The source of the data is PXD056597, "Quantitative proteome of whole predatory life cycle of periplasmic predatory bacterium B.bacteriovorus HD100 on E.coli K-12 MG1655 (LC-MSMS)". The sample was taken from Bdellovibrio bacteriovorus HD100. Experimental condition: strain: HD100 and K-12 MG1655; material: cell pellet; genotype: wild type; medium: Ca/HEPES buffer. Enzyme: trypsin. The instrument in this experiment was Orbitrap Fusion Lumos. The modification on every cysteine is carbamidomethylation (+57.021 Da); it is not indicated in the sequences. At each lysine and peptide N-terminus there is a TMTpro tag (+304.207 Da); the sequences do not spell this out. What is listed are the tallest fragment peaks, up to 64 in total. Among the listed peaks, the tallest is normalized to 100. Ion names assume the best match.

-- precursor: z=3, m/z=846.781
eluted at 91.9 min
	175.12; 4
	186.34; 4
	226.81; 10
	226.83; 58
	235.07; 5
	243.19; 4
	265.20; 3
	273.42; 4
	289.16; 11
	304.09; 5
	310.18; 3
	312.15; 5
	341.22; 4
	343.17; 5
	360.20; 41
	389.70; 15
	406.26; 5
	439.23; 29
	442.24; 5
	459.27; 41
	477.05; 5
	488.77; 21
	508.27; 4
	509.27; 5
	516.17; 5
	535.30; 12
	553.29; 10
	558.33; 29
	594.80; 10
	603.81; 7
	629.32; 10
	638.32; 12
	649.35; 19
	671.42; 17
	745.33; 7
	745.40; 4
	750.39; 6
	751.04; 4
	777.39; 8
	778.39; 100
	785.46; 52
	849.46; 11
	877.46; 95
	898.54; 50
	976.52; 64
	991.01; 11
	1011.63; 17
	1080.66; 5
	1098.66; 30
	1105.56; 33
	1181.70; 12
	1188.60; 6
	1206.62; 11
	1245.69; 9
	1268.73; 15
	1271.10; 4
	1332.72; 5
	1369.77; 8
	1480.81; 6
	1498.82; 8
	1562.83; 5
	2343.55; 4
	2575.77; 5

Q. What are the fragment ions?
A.
y1 175.12
y2 289.16
y3 360.20
y4 459.27
y5 558.33
y6 671.42
y7 785.46
y8 898.54
y9 1011.63
y10 1098.66
y11 1245.69
y12 1332.72
y14 1562.83
b1 406.26
b2 535.30
b3 649.35
b4 778.39
b5 877.46
b6 976.52
b7 1105.56
b8 1206.62
y3-NH3 343.17
y4-NH3 442.24
y10-H2O 1080.66
y12-CH4SO 1268.73
y13-CH4SO 1369.77
y14-CH4SO 1498.82
b8-H2O 1188.60
a4 750.39
a5 849.46
internal-SM(+15.99) 235.07
internal-LLN 341.22

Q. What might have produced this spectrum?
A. TENEVVETSM(+15.99)SLLNLVVANR (99%)

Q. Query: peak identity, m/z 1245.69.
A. It is y11 at m/z 1245.69: the last 11 residues (MSLLNLVVANR), charge 1+.

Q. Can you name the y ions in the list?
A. y1, y2, y3, y4, y5, y6, y7, y8, y9, y10, y11, y12 and y14.

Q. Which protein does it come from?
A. Adventurous gliding motility protein R (B9G79_14325, A0A1Z3NDL7), residues 188 to 207 (not unique: other genes encoding it, 1).

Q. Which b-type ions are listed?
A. b1, b2, b3, b4, b5, b6, b7 and b8.